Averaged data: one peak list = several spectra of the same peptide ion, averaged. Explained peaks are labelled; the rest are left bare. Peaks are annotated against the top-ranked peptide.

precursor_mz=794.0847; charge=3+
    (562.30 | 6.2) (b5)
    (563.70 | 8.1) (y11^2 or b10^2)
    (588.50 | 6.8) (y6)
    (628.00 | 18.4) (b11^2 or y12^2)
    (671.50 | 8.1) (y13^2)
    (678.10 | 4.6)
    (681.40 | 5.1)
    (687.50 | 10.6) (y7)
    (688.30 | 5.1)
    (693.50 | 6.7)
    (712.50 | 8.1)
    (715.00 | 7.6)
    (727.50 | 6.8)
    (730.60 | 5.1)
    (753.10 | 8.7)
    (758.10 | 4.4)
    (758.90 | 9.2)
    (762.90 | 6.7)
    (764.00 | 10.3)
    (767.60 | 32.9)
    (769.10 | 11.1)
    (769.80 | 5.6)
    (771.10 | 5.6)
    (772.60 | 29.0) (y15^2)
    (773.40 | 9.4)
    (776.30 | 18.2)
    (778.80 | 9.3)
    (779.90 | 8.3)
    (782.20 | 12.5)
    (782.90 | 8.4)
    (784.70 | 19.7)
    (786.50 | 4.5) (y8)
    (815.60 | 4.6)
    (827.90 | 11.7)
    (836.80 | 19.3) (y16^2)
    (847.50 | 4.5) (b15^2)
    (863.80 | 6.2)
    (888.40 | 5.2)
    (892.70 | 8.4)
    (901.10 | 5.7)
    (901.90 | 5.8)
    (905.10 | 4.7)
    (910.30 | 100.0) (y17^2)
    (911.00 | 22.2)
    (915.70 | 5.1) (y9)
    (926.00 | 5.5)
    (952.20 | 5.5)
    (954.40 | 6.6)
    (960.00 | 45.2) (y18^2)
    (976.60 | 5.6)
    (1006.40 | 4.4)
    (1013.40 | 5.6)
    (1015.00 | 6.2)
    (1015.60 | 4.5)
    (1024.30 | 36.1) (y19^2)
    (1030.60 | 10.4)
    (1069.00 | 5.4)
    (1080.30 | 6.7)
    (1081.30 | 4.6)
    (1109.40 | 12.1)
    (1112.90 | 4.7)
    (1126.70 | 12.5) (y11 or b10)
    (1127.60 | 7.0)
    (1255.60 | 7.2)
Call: YGLEVFQDSSKPNEVVLSLAGK (99%)
Modified residues: none; Formula: C107H170N26O35; Monoisotopic mass: 2379.2322 Da; Cleavages seen: 10 of 21; Source protein: Mediator of RNA polymerase II transcription subunit 1 (med1, Q09696); Residues: 52-73; Taxon: Schizosaccharomyces pombe; Stretches of unproven order: Y1-L3, D8-S9, S10-N13, L17-K22

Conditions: The sample derives from Schizosaccharomyces pombe. Precursors were fragmented using CID. MS2 resolution: low (0.5 m/z tolerance).